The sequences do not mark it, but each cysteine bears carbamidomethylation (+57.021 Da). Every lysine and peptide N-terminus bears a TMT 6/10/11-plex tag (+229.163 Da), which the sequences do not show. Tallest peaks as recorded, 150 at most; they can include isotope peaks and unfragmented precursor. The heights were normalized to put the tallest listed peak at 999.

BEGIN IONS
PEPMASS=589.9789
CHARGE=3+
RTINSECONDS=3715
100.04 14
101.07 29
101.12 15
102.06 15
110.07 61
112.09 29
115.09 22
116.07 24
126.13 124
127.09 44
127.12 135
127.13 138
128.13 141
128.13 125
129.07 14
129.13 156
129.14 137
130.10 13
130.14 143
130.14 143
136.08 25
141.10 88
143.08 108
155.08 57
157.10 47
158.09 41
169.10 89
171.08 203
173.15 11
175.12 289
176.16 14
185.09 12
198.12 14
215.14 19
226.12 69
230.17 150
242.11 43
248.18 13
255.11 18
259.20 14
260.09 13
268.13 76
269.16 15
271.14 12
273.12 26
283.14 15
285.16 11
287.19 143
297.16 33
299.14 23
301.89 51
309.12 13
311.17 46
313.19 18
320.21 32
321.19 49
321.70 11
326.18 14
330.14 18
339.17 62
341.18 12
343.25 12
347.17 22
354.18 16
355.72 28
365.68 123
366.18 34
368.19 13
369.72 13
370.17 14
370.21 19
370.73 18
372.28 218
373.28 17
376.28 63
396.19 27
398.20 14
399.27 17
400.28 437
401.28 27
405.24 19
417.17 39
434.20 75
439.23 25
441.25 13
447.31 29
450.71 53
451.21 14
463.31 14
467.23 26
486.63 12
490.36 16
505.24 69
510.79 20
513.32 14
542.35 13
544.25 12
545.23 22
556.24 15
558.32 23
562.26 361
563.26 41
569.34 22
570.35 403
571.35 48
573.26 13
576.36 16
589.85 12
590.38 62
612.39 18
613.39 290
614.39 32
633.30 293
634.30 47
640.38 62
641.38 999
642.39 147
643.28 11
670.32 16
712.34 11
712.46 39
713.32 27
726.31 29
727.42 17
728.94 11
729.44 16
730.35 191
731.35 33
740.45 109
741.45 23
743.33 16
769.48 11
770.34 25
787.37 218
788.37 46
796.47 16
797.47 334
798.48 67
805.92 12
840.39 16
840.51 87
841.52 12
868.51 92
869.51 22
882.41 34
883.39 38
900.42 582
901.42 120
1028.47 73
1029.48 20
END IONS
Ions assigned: 175.12: y1 +R, 347.17: y3 +GD, 434.20: y4 +S, 505.24: y5 +A, 562.26: y6 +G, 633.30: y7 +A, 730.35: y8 +P, 365.68: y8++, 787.37: y9 +G, 900.42: y10 +P(ox), 450.71: y10++, 1028.47: y12 +GA, 287.19: b1 +G, 400.28: b2 +I, 513.32: b3 +P(ox), 570.35: b4 +G, 641.38: b5 +A, 740.45: b6 +V, 797.47: b7 +G, 868.51: b8 +A, 158.09: y1-NH3, 273.12: y2-NH3, 330.14: y3-NH3, 417.17: y4-NH3, 544.25: y6-H2O, 545.23: y6-NH3, 712.34: y8-H2O, 713.32: y8-NH3, 770.34: y9-NH3, 882.41: y10-H2O, 883.39: y10-NH3, 259.20: a1, 372.28: a2, 542.35: a4, 613.39: a5, 712.46: a6, 769.48: a7, 840.51: a8, 101.07: internal GA-CO, 127.09: internal GP-CO, 129.07: internal GA, 141.10: internal PA-CO, 143.08: internal P(ox)G-CO, 155.08: internal GP, 157.10: internal VG, 169.10: internal PA, 171.08: internal P(ox)G, 185.09: internal AP(ox), 226.12: internal GPA, 242.11: internal P(ox)GA, 260.09: internal SGD, 268.13: internal P(ox)GP, 283.14: internal GPAG, 285.16: internal GAVG, 297.16: internal PAGA, 299.14: internal GAP(ox)G, 339.17: internal AP(ox)GP, 341.18: internal P(ox)GAV, 396.19: internal P(ox)GPAG, 398.20: internal P(ox)GAVG, 467.23: internal P(ox)GPAGA, 112.09: imm R-NH3, 230.17: tag ion, 126.13: tag reporter, 127.12: tag reporter, 127.13: tag reporter, 128.13: tag reporter, 128.13: tag reporter, 129.13: tag reporter, 129.14: tag reporter, 130.14: tag reporter, 130.14: tag reporter, 366.18: y8++ isotope, 373.28: a2 isotope, 401.28: b2 isotope, 451.21: y10++ isotope, 563.26: y6 isotope, 571.35: b4 isotope, 614.39: a5 isotope, 634.30: y7 isotope, 642.39: b5 isotope, 731.35: y8 isotope, 741.45: b6 isotope, 788.37: y9 isotope, 798.48: b7 isotope, 841.52: a8 isotope, 869.51: b8 isotope, 901.42: y10 isotope, 1029.48: y12 isotope
First choice: GIP(ox)GAVGAP(ox)GPAGASGDR [0.90]
Elemental formula: C71[13C]4H123N22[15N]O26; Calculated monoisotopic mass: 1766.9114 Da; Backbone bonds with an ion: 16 of 17; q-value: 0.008; Source protein: Collagen alpha-2(I) chain (Col1a2, Q01149); Protein positions: 682-699; Residues whose order the peaks leave open: G16-D17

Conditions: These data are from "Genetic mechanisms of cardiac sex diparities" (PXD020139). The sample originates from Mus musculus. Recorded for this sample: material: heart; mixed conditions: sexes and strains or genotypes in one TMT set; fraction: 3. The peptides result from digestion with trypsin. Instrument: Q Exactive HF; fragmentation: HCD.